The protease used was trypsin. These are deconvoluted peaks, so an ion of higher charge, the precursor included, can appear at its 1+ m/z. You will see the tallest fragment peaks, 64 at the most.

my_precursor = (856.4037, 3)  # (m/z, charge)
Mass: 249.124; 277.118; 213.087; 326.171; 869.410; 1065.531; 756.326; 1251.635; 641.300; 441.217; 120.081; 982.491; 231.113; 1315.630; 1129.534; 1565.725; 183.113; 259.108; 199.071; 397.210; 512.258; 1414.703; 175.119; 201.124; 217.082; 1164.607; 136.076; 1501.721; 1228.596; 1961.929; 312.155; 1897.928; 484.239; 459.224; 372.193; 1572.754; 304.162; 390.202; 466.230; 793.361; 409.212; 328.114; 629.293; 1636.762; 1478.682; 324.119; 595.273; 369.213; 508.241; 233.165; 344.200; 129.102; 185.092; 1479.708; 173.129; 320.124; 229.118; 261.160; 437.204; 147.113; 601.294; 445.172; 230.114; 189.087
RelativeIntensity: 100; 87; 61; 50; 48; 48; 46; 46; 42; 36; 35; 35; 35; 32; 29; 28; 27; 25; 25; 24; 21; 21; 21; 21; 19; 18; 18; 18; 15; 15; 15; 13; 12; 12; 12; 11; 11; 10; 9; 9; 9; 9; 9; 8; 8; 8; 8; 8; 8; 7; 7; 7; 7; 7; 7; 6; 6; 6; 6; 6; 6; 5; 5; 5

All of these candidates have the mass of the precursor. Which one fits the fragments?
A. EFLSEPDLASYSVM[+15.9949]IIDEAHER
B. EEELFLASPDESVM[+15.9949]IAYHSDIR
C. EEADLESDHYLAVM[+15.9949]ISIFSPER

Option A, EFLSEPDLASYSVM[+15.9949]IIDEAHER.

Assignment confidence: 99%
Peak labels:
| m/z | ion |
|---|---|
| 175.119 | y1 |
| 304.162 | y2 |
| 441.217 | y3 |
| 512.258 | y4 |
| 641.300 | y5 |
| 756.326 | y6 |
| 869.410 | y7 |
| 982.491 | y8 |
| 1129.534 | y9 |
| 1228.596 | y10 |
| 1315.630 | y11 |
| 1478.682 | y12 |
| 1565.725 | y13 |
| 1636.762 | y14 |
| 1961.929 | y17 |
| 277.118 | b2 |
| 390.202 | b3 |
| 1065.531 | y9-CH4SO |
| 1164.607 | y10-CH4SO |
| 1251.635 | y11-CH4SO |
| 1414.703 | y12-CH4SO |
| 1501.721 | y13-CH4SO |
| 1572.754 | y14-CH4SO |
| 1897.928 | y17-CH4SO |
| 259.108 | b2-H2O |
| 372.193 | b3-H2O |
| 459.224 | b4-H2O |
| 249.124 | a2 |
| 173.129 | int(LS-CO) |
| 183.113 | int(LS-H2O) |
| 185.092 | int(PD-CO) |
| 189.087 | int(SE-CO) |
| 199.071 | int(SE-H2O) |
| 201.124 | int(LS) |
| 213.087 | int(PD) |
| 217.082 | int(SE) |
| 229.118 | int(DL) |
| 233.165 | int(FL-CO) |
| 261.160 | int(FL) |
| 326.171 | int(PDL) |
| 397.210 | int(PDLA) |
| 437.204 | int(SYSV) |
| 484.239 | int(PDLAS) |
| 120.081 | F immonium |
| 136.076 | Y immonium |